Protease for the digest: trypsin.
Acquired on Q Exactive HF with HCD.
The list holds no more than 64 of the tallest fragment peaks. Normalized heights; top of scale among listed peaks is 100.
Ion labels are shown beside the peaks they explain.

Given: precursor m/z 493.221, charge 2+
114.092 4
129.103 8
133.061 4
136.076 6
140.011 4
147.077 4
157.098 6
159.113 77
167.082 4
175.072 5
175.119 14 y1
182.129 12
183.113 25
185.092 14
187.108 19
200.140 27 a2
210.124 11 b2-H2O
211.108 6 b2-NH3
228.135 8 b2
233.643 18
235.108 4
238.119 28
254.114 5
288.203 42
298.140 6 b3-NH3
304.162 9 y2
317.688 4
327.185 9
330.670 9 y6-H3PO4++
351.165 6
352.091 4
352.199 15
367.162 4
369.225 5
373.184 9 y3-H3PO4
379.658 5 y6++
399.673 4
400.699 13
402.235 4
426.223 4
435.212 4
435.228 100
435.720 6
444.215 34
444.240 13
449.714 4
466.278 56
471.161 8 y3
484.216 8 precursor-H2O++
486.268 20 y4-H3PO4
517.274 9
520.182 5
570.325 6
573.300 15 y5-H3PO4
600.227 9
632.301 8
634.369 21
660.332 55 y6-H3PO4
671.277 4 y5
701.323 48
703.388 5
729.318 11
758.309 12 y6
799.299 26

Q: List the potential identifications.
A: QVSSLS[Phospho]ER (0.98)